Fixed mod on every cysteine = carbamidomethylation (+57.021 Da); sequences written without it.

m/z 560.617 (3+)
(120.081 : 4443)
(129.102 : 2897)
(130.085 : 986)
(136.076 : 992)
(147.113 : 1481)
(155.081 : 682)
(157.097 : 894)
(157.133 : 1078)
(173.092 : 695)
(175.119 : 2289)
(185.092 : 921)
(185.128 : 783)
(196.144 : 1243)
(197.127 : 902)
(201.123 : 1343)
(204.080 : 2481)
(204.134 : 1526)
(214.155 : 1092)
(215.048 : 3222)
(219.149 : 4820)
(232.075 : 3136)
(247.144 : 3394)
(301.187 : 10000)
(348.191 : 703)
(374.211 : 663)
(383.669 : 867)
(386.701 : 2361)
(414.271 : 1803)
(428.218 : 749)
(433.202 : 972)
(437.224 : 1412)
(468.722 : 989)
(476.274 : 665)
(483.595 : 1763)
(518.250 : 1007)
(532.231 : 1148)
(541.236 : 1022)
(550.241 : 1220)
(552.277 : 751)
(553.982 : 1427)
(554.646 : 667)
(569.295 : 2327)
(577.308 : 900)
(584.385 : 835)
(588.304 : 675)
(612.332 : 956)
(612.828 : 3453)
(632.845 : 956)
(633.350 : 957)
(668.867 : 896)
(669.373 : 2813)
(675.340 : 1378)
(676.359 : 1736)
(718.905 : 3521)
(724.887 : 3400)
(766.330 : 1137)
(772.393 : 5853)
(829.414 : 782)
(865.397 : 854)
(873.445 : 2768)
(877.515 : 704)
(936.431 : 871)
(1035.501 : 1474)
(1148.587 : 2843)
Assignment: ACPSCGGLGHVAVLPGK (prob. 0.99)
Chemical formula: C71H118N22O21S2 | Explained intensity: 29% | Bonds covered: 7 of 16 | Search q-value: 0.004 | Precursor neutral mass: 1678.829 Da | Order taken from the database: A1-C2, C5-V13
Ion assignments: {"y1-H2O+": 129.102, "y1-NH3+": 130.085, "y1+": 147.113, "a2+": 204.080, "y2+": 204.134, "b2+": 232.075, "y3+": 301.187, "y4+": 414.271, "y15+++": 483.595, "y13++": 632.845, "y13++ 13C": 633.350, "y14++": 676.359, "y15++": 724.887}

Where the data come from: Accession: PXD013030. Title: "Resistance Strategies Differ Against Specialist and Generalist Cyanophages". Recorded for this sample: organism: Synechococcus; treatment: cyanophage infection. The digest was prepared with trypsin. Data were collected with HCD fragmentation on Q Exactive.